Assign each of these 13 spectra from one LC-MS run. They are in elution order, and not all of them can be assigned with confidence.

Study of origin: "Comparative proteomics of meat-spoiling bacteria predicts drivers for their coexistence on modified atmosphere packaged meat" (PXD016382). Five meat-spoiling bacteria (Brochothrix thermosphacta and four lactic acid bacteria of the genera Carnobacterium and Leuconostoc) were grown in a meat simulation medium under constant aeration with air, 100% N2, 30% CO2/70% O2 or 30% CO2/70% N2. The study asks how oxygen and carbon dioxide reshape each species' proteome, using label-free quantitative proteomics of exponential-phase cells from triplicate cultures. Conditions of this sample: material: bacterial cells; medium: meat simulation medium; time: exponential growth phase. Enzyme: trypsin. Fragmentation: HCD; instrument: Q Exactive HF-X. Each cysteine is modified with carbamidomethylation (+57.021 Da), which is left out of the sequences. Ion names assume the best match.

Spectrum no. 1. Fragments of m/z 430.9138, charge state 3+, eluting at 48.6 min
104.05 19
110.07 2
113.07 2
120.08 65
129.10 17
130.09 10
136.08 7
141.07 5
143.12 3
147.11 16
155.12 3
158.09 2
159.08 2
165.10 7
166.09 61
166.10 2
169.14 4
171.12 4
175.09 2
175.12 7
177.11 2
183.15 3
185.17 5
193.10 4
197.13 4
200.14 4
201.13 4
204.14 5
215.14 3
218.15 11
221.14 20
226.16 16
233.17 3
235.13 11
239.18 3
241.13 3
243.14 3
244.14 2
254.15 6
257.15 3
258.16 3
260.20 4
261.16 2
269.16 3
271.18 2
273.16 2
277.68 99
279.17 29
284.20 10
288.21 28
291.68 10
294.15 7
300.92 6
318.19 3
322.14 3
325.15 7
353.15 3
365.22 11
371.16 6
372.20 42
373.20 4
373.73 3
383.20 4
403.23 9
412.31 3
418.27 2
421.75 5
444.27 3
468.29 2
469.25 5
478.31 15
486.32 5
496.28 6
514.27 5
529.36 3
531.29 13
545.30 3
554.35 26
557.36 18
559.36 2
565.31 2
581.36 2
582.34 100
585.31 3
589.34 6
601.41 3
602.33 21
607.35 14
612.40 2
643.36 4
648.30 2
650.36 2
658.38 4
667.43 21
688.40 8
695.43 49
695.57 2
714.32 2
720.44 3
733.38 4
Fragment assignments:
175.12,y1 +R
288.21,y2 +L
403.23,y3 +D
531.29,y4 +Q
602.33,y5 +A
733.38,y6 +M
486.32,b4
557.36,b5 +A
688.40,b6 +M
158.09,y1-NH3
271.18,y2-NH3
514.27,y4-NH3
257.15,y4-H2O++
585.31,y5-NH3
529.36,a5
104.05,immonium M
Candidate sequences: {"KMLLAMAQDLR via the M+1 peak": 0.99}
Modifications: none
Matched intensity: 15%

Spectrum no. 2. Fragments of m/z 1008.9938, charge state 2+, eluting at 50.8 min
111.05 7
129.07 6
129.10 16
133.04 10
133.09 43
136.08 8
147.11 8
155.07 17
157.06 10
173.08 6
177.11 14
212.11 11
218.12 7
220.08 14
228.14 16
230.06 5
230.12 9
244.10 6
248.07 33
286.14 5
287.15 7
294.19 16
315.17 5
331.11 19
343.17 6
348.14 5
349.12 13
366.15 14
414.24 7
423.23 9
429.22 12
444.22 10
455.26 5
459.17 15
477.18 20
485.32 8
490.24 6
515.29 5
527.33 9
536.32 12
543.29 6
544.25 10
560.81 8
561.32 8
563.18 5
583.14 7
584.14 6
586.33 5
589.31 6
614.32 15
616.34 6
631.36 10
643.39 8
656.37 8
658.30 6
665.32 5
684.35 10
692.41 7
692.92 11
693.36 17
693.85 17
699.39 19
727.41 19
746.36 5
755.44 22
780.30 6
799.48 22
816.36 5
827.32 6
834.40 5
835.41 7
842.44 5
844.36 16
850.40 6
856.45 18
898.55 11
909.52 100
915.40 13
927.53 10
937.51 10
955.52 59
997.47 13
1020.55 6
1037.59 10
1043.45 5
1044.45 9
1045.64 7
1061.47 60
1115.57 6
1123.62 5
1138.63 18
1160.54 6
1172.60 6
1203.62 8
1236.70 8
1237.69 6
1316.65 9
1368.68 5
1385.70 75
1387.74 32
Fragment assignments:
218.12,y3 +AGA
1061.47,y11
1160.54,y12 +V
444.22,b4
614.32,b6 +GL
727.41,b7 +I
856.45,b8 +E
955.52,b9 +V
1123.62,b11 +PA
1236.70,b12 +I
129.07,y2-H2O
997.47,y11-CH4SO
1044.45,y11-NH3
937.51,b9-H2O
586.33,a6
927.53,a9
Candidate sequences: {"AEKDGLIEVPAIM[Oxidation]DNGEAGA via the M+1 peak": 0.90}
Modifications: oxidation on M13
Matched intensity: 20%
Species: Carnobacterium maltaromaticum

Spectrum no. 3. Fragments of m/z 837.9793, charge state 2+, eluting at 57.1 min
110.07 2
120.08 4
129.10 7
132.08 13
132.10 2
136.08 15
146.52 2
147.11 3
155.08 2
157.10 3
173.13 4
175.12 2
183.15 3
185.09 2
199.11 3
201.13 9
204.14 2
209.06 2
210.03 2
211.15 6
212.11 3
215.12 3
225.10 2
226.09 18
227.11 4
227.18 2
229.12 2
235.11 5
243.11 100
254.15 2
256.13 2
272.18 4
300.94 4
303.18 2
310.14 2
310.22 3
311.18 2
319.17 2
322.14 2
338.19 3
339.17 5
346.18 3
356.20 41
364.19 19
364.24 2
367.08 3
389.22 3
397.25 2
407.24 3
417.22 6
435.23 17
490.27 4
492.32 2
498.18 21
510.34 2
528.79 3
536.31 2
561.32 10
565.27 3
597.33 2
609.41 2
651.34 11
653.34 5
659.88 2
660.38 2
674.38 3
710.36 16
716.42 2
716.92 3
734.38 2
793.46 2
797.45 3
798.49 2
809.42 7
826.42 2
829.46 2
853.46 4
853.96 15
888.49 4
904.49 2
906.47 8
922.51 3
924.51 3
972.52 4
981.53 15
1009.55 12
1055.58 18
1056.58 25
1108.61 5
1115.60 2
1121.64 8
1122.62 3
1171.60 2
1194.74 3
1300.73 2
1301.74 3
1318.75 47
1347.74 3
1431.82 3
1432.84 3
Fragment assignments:
147.11,y1 +K
204.14,y2 +G
389.22,y4 +NA
490.27,y5 +T
653.34,y6 +Y
710.36,y7 +G
809.42,y8 +V
922.51,y9 +L
1009.55,y10 +S
1108.61,y11 +V
1318.75,y13 +PL
659.88,y13++
243.11,b2 +NQ
356.20,b3 +I
129.10,y1-H2O
1300.73,y13-H2O
225.10,b2-H2O
226.09,b2-NH3
338.19,b3-H2O
339.17,b3-NH3
215.12,a2
157.10,internal-VG
173.13,internal-SL-CO
183.15,internal-IP-CO
201.13,internal-SL
211.15,internal-IP
310.22,internal-PLV
322.14,internal-GYT
397.25,internal-PLVS
510.34,internal-PLVSL
609.41,internal-PLVSLV
136.08,immonium Y
660.38,y13++ isotope
1301.74,y13-H2O isotope
Candidate sequences: {"NQIPLVSLVGYTNAGK via the M+1 peak": 0.99}
Modifications: none
Matched intensity: 52%
Species: Carnobacterium maltaromaticum

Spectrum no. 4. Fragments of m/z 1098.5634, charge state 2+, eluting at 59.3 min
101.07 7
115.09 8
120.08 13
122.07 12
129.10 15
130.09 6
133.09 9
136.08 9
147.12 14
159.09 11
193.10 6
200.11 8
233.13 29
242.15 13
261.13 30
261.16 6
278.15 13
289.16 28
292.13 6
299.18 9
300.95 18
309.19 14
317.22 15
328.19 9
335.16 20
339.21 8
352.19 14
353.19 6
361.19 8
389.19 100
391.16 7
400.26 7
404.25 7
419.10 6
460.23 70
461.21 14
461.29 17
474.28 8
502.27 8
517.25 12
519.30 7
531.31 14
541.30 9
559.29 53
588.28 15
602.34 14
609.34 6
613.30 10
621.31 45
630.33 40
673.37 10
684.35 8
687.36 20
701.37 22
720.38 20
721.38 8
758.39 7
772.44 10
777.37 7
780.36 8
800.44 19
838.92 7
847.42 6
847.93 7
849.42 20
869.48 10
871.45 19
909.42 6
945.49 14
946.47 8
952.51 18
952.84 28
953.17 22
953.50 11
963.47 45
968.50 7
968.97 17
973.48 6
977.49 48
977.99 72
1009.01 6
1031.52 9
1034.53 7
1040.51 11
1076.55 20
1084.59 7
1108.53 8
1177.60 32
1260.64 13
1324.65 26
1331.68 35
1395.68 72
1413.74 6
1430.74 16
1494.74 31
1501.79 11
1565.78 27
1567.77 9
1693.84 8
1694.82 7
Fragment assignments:
147.12,y1 +K
317.22,y3 +GL
404.25,y4 +S
621.31,y6 +CG
720.38,y7 +V
849.42,y8 +E
963.47,y9 +N
1076.55,y10 +I
1177.60,y11 +T
1324.65,y12 +M[Oxidation]
1395.68,y13 +A
1494.74,y14 +V
1565.78,y15 +A
1693.84,y16 +Q
847.42,y16++
977.49,y18++ +PY
242.15,b3 +AGI
339.21,b4 +P
502.27,b5 +Y
630.33,b6 +Q
701.37,b7 +A
800.44,b8 +V
129.10,y1-H2O
130.09,y1-NH3
1260.64,y12-CH4SO
1331.68,y13-CH4SO
1430.74,y14-CH4SO
1501.79,y15-CH4SO
838.92,y16-NH3++
945.49,y18-CH4SO++
968.97,y18-NH3++
613.30,b6-NH3
684.35,b7-NH3
101.07,a2
474.28,a5
602.34,a6
673.37,a7
299.18,internal-QAV
389.19,internal-PYQ
460.23,internal-PYQA
559.29,internal-PYQAV
136.08,immonium Y
977.99,y18++ isotope
Candidate sequences: {"AGIPYQAVAM[Oxidation]TINEVCGSGLK via the M+1 peak": 0.99}
Modifications: oxidation on M10
Matched intensity: 61%
Species: Carnobacterium maltaromaticum

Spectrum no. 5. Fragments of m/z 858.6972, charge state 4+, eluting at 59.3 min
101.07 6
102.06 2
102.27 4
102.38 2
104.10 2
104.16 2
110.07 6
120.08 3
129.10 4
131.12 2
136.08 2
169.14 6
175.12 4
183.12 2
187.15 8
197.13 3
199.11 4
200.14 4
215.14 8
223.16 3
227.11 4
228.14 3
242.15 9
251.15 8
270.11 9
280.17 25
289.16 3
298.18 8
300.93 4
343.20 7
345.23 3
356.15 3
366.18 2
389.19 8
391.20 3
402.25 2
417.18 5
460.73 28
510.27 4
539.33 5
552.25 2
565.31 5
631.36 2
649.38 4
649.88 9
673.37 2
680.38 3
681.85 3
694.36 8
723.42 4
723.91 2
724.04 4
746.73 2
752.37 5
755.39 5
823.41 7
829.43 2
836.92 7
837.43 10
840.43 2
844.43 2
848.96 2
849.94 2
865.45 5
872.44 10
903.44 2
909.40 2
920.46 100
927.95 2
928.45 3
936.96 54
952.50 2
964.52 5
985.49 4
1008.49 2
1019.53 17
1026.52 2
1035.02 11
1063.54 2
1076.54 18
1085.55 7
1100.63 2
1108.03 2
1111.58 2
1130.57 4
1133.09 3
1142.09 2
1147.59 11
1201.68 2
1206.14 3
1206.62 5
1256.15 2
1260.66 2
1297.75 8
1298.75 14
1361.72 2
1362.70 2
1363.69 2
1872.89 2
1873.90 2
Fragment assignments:
175.12,y1 +R
289.16,y2 +N
402.25,y3 +L
565.31,y4 +Y
694.36,y5 +E
823.41,y6 +E
920.46,y7 +P
460.73,y7++
1019.53,y8 +V
510.27,y8++
1147.59,y9 +Q
1260.66,y10 +I
1361.72,y11 +T
251.15,b2 +HL
366.18,b3 +N[Deamidated]
552.25,b5 +GE
752.37,b7 +TV
865.45,b8 +L
964.52,b9 +V
1111.58,b10 +F
1362.70,b12 +NH
681.85,b12++
755.39,b13++ +F
836.92,b14++ +Y
872.44,b15++ +A
1872.89,b16 +E
936.96,b16++
985.49,b17++ +P
1035.02,b18++ +V
1085.55,b19++ +T
724.04,b19+++
1142.09,b20++ +I
1206.14,b21++ +Q
837.43,b22+++ +V
903.44,y7-NH3
1130.57,y9-NH3
952.50,y16-NH3++
927.95,b16-H2O++
928.45,b16-NH3++
1026.52,b18-NH3++
1076.54,b19-H2O++
1133.09,b20-H2O++
223.16,a2
169.14,internal-PV-CO
187.15,internal-TI-CO
197.13,internal-PV
199.11,internal-EP-CO
200.14,internal-QV-CO
215.14,internal-TI
227.11,internal-EP
228.14,internal-QV
242.15,internal-IQ
280.17,internal-PVT-H2O
298.18,internal-PVT
343.20,internal-TIQ
356.15,internal-PEE
391.20,internal-YLN
539.33,internal-PVTIQ
101.07,immonium Q
102.06,immonium E
110.07,immonium H
120.08,immonium F
136.08,immonium Y
1873.90,b16 isotope
Candidate sequences: {"HLN[Deamidated]GETVLVFNHFYAEPVTIQVPEEYLNR via the M+2 peak": 0.90}
Modifications: deamidation on N3
Matched intensity: 80%
Species: Carnobacterium maltaromaticum

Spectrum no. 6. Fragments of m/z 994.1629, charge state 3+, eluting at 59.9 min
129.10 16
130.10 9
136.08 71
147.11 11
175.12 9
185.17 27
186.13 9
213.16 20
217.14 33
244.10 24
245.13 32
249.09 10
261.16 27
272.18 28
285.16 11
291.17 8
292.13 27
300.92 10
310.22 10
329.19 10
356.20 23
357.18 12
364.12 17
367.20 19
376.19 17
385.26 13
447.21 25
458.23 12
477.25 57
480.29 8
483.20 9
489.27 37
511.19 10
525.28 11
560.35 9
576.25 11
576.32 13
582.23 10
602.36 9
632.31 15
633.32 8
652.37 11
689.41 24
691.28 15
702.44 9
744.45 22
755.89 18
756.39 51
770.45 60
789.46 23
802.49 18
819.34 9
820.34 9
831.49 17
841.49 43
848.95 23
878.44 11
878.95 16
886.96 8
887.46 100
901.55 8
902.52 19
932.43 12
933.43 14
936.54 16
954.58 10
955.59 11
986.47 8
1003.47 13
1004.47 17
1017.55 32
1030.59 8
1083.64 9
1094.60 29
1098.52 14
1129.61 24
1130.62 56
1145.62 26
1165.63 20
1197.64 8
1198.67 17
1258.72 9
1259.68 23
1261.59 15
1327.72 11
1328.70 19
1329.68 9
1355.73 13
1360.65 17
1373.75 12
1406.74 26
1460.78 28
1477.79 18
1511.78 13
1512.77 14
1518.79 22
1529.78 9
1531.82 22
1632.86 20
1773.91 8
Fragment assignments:
147.11,y1 +K
560.35,y6
789.46,y9 +SAA
1094.60,y12 +TGF
1165.63,y13 +A
1328.70,y14 +Y
1098.52,b8
1261.59,b9 +Y
1360.65,b10 +V
129.10,y1-H2O
136.08,immonium Y
Candidate sequences: {"IPHFYYNYYVYQYATGFSAASALAAK via the M+1 peak": 0.85}
Modifications: none
Matched intensity: 13%
Species: Carnobacterium maltaromaticum

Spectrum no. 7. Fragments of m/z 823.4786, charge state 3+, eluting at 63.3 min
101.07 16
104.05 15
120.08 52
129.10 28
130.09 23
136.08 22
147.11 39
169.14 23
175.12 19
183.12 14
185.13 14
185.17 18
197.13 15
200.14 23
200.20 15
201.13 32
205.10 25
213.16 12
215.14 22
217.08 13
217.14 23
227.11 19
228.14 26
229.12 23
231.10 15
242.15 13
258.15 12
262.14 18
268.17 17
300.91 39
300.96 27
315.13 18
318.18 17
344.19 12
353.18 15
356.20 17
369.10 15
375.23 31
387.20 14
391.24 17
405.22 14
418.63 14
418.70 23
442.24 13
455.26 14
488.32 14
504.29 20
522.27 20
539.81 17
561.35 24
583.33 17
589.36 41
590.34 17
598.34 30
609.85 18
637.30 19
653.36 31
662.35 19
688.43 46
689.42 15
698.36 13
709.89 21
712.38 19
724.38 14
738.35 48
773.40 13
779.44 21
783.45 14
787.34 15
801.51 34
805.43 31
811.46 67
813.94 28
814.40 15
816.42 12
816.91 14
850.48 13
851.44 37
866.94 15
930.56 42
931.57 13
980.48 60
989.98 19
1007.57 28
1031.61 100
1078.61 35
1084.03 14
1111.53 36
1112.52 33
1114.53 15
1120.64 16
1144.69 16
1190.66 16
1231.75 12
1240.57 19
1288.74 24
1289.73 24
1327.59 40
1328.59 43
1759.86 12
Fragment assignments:
147.11,y1 +K
262.14,y2 +D
375.23,y3 +L
488.32,y4 +I
589.36,y5 +T
688.43,y6 +V
801.51,y7 +L
930.56,y8 +E
1031.61,y9 +T
1144.69,y10 +L
1231.75,y11 +S
1288.74,y12 +G
229.12,b2 +LD
712.38,b7
811.46,b8 +V
1007.57,b10 +PV
504.29,b10++
1078.61,b11 +A
539.81,b11++
590.34,b12++ +T
662.35,b14++ +GS
129.10,y1-H2O
130.09,y1-NH3
609.85,b13-H2O++
653.36,b14-H2O++
709.89,b15-H2O++
201.13,a2
258.15,a3
268.17,internal-PVA
315.13,internal-DGAA
344.19,internal-LTE
101.07,immonium Q
Candidate sequences: {"LDGAAQRVPVATGSLTELVTILDK via the M+1 peak": 0.99}
Modifications: none
Matched intensity: 38%
Species: Carnobacterium maltaromaticum

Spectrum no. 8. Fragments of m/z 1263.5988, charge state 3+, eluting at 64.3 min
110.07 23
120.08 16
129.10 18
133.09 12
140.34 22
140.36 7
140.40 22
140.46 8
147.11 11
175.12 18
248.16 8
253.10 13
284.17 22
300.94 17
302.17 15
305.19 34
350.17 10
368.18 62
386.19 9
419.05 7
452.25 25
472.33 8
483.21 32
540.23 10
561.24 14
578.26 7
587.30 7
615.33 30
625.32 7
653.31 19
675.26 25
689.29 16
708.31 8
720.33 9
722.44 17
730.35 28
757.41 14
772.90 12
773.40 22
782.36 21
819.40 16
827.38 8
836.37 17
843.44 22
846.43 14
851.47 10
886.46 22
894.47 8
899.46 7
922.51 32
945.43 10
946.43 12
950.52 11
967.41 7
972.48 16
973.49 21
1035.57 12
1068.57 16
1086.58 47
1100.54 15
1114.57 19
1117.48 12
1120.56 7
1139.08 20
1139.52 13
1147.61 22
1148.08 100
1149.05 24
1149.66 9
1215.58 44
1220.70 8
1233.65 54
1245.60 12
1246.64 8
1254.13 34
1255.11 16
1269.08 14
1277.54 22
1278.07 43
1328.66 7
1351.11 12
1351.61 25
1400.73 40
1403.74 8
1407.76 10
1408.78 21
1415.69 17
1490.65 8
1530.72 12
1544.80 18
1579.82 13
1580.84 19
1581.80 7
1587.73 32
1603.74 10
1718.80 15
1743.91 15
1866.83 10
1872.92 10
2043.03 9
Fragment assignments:
147.11,y1 +K
248.16,y2 +T
305.19,y3 +G
452.25,y4 +F
615.33,y5 +Y
730.35,y6 +D
843.44,y7 +L
972.48,y8 +E
1100.54,y9 +Q
1215.58,y10 +D
1328.66,y11 +I
1415.69,y12 +S
1530.72,y13 +D
1587.73,y14 +G
1718.80,y15 +M
1278.07,y22++
1351.61,y23++ +F
587.30,b5
757.41,b7 +GL
886.46,b8 +E
973.49,b9 +S
1086.58,b10 +I
1233.65,b11 +F
129.10,y1-H2O
1269.08,y22-H2O++
1068.57,b10-H2O
561.24,internal-PDYGQ
120.08,immonium F
Candidate sequences: {"IKDTEGLESIFPDYGQQ[Deamidated]FMGDSIDQELDYFGTK via the M+1 peak": 0.40, "IKDTEGLESIFPDYGQ[Deamidated]QFMGDSIDQELDYFGTK via the M+1 peak": 0.40, "IKDTEGLESIFPDYGQQFMGDSIDQELDYFGTK via the M+2 peak": 0.10}
Deamidation and a 13C precursor both add about 1 Da.
Species: Carnobacterium maltaromaticum

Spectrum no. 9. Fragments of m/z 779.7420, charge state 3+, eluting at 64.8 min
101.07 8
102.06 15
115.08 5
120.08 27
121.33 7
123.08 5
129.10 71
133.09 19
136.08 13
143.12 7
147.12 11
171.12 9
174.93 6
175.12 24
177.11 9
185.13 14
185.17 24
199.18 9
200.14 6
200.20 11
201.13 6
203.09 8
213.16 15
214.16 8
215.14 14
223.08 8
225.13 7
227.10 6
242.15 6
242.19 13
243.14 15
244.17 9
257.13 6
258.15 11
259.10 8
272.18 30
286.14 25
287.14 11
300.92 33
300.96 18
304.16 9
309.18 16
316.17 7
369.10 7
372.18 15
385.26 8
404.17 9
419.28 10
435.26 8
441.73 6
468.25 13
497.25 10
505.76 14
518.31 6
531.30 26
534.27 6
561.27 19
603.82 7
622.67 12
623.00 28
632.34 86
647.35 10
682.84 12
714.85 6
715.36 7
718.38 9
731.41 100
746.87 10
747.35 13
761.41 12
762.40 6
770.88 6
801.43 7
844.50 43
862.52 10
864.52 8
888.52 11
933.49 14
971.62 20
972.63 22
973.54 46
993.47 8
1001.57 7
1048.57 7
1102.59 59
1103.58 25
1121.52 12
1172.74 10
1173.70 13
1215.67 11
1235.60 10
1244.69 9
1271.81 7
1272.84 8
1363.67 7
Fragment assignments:
175.12,y1 +R
304.16,y2 +E
531.30,y4 +NL
632.34,y5 +T
731.41,y6 +V
844.50,y7 +I
973.54,y8 +E
1102.59,y9 +E
1215.67,y10 +L
242.19,b2 +LK
518.31,b4 +FE
647.35,b5 +E
718.38,b6 +A
993.47,b8 +M[Oxidation]Q
497.25,b8++
1121.52,b9 +Q
561.27,b9++
1363.67,b11 +LE
746.87,b12++ +E
287.14,y2-NH3
801.43,b7-CH4SO
372.18,internal-LEE
404.17,internal-M[Oxidation]QQ
101.07,immonium Q
102.06,immonium E
120.08,immonium F
Candidate sequences: {"LKFEEAM[Oxidation]QQLEEIVTNLER via the M+1 peak": 0.98}
Modifications: oxidation on M7
Matched intensity: 42%
Species: Carnobacterium maltaromaticum

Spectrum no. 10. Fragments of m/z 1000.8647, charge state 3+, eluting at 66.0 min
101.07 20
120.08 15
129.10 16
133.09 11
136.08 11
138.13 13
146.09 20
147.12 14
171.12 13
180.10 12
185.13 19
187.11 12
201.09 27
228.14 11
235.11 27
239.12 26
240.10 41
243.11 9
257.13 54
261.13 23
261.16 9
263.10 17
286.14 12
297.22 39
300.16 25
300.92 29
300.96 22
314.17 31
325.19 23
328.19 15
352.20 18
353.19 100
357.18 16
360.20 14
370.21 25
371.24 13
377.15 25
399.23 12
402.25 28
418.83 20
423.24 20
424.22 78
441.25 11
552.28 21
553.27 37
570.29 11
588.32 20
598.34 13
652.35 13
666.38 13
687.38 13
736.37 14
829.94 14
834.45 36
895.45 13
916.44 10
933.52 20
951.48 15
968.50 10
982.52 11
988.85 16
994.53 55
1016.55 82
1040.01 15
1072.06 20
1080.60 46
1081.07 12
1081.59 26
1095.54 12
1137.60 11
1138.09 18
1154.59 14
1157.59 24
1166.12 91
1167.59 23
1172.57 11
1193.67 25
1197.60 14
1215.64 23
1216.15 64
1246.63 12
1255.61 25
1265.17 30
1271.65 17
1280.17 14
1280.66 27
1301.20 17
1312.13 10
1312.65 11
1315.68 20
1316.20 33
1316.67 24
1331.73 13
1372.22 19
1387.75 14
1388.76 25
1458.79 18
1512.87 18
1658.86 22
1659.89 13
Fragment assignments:
402.25,y3 +LNR
588.32,y5 +AD
687.38,y6 +V
834.45,y7 +F
933.52,y8 +V
1080.60,y9 +F
1193.67,y10 +L
1387.75,y12 +GH
1458.79,y13 +A
1658.86,y15 +AE
829.94,y15++
1016.55,y18++ +PYI
1137.60,y20++ +NQ
1166.12,y21++ +G
1215.64,y22++ +V
1280.17,y23++ +E
1315.68,y24++ +A
1372.22,y25++ +L
257.13,b2 +QQ
370.21,b3 +L
441.25,b4 +A
570.29,b5 +E
968.50,b9
286.14,y5-NH3++
1072.06,y19-NH3++
1157.59,y21-NH3++
1271.65,y23-NH3++
239.12,b2-H2O
240.10,b2-NH3
352.20,b3-H2O
353.19,b3-NH3
423.24,b4-H2O
424.22,b4-NH3
552.28,b5-H2O
553.27,b5-NH3
895.45,b17-NH3++
951.48,b18-H2O++
1197.60,b22-H2O++
101.07,a1
994.53,parent-H2O+++
171.12,internal-VA
185.13,internal-LA
201.09,internal-AE
228.14,internal-LN
243.11,internal-NQ
300.16,internal-AEV
314.17,internal-LAE
357.18,internal-AEVG
399.23,internal-VADL
120.08,immonium F
136.08,immonium Y
1216.15,y22++ isotope
1388.76,y12 isotope
Candidate sequences: {"QQLAEVGNQPYIAEAGHLFVFVADLNR via the M+1 peak": 0.99}
Modifications: none
Matched intensity: 63%
Species: Carnobacterium maltaromaticum

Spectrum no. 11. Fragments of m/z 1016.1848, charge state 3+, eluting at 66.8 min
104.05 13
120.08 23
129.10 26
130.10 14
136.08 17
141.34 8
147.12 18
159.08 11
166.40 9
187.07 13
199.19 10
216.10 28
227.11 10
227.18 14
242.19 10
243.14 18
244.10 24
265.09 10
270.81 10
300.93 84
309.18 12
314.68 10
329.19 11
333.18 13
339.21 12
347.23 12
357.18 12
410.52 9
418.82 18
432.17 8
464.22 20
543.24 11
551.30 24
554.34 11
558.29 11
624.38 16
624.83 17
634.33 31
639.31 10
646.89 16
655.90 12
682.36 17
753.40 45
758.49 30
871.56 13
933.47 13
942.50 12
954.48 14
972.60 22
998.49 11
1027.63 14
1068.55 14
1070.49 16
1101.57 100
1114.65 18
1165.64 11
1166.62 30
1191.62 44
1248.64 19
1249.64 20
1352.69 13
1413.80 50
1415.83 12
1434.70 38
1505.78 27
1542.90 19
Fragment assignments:
147.12,y1 +K
333.18,y3 +GE
464.22,y4 +M
634.33,y6 +GI
1101.57,y10
551.30,y10++
1248.64,y11 +F
624.83,y11++
1434.70,y13 +GE
159.08,b2 +AS
1166.62,b10
129.10,y1-H2O
682.36,b12-H2O++
104.05,immonium M
120.08,immonium F
136.08,immonium Y
1249.64,y11 isotope
Candidate sequences: {"ASEIYKFDLVTNMVGEFPELQGIMGEK via the M+1 peak": 0.85}
Modifications: none
Matched intensity: 34%

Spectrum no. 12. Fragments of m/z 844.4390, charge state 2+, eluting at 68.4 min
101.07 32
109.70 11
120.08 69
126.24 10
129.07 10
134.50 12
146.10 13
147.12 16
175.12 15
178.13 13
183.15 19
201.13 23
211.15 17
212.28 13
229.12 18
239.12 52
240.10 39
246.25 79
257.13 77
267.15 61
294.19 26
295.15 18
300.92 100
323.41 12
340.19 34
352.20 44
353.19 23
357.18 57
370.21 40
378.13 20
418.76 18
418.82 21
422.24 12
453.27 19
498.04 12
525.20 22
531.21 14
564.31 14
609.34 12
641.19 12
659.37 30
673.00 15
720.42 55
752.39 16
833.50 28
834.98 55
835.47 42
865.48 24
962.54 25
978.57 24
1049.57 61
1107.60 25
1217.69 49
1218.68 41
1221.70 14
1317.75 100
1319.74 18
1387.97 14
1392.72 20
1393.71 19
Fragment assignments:
175.12,y1 +R
564.31,y4 +ELF
720.42,y6 +GV
833.50,y7 +I
962.54,y8 +E
1049.57,y9 +S
1392.72,y12 +DDL
295.15,b2 +FF
525.20,b4 +DD
267.15,a2
378.13,internal-FDD
120.08,immonium F
Candidate sequences: {"FFDDLSEIGVELFR via the M+1 peak": 0.99}
Modifications: none
Matched intensity: 23%
Species: Carnobacterium maltaromaticum

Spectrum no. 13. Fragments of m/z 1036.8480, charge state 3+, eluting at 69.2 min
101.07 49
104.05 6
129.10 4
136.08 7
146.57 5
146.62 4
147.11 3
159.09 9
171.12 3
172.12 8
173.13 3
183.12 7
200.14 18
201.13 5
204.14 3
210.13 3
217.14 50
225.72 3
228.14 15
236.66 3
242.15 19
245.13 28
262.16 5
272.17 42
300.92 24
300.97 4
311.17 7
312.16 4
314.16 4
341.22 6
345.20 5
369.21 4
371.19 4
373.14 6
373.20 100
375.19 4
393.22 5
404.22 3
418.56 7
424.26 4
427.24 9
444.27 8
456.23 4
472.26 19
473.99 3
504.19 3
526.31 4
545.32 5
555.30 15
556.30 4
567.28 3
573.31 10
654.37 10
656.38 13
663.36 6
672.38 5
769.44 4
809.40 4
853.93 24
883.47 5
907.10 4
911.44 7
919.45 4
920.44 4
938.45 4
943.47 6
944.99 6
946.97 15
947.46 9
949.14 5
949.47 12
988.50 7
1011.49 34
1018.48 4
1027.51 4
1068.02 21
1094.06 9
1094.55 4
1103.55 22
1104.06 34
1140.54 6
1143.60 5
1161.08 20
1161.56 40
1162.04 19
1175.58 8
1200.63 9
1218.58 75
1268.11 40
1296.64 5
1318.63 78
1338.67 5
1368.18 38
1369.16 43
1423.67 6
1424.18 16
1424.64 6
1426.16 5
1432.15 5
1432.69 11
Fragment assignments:
272.17,y2 +PR
656.38,y5 +RVE
853.93,y14++
911.44,y15++ +D
946.97,y16++ +A
1011.49,y17++ +E
1068.02,y18++ +I
1103.55,y19++ +A
1161.08,y20++ +D
1218.58,y21++ +D
1268.11,y22++ +V
1318.63,y23++ +T
1368.18,y24++ +V
245.13,b2 +ML
373.20,b3 +Q
472.26,b4 +V
573.31,b5 +T
672.38,b6 +V
938.45,y16-NH3++
1094.55,y19-H2O++
1423.67,y25-NH3++
555.30,b5-H2O
654.37,b6-H2O
217.14,a2
345.20,a3
444.27,a4
545.32,a5
173.13,internal-VT-CO
183.12,internal-VT-H2O
200.14,internal-QV-CO
201.13,internal-VT
228.14,internal-QV
242.15,internal-LQ
341.22,internal-LQV
101.07,immonium Q
104.05,immonium M
1104.06,y19++ isotope
1424.18,y25-NH3++ isotope
Candidate sequences: {"MLQVTVDDAIEADQVFEMLMGDRVEPR via the M+1 peak": 0.99}
Modifications: none
Matched intensity: 67%
Species: Carnobacterium maltaromaticum